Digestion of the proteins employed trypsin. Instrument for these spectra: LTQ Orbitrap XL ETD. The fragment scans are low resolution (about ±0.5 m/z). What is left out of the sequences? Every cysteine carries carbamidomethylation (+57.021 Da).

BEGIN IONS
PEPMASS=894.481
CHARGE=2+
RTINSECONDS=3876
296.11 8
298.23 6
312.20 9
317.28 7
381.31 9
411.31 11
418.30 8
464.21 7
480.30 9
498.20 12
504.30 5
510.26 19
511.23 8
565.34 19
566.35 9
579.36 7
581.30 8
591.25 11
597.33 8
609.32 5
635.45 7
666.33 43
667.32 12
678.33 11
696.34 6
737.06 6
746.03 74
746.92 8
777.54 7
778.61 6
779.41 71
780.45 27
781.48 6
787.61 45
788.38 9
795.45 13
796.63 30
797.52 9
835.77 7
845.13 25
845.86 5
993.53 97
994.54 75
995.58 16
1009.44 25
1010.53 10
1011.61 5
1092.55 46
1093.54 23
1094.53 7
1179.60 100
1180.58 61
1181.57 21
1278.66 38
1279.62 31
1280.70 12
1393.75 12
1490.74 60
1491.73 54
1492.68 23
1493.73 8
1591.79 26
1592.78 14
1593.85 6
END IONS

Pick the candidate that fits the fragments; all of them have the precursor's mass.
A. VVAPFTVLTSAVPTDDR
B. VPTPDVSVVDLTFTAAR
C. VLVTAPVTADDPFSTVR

The answer is VPTPDVSVVDLTFTAAR, option B. Matched b and y ions stand at 2 for A, 21 for B and 8 for C.

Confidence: 99%
Peak labels: b3 = 298.23 | y3 = 317.28 | y4 = 418.30 | b5 = 510.26 | b5 isotope = 511.23 | y5 = 565.34 | y5 isotope = 566.35 | a6 = 581.30 | b6-H2O = 591.25 | b6 = 609.32 | y6 = 666.33 | y6 isotope = 667.32 | b7-H2O = 678.33 | b7 = 696.34 | y14-H2O^2 = 737.06 | y14^2 = 746.03 | b8-H2O = 777.54 | y7 = 779.41 | y7 isotope = 780.45 | y15-H2O^2 = 787.61 | b8 = 795.45 | y15^2 = 796.63 | y16^2 = 845.13 | y9 = 993.53 | y9 isotope = 994.54 | b10 = 1009.44 | b10 isotope = 1010.53 | y10 = 1092.55 | y10 isotope = 1093.54 | y11 = 1179.60 | y11 isotope = 1180.58 | y12 = 1278.66 | y12 isotope = 1279.62 | y13 = 1393.75 | y14 = 1490.74 | y14 isotope = 1491.73 | y15 = 1591.79 | y15 isotope = 1592.78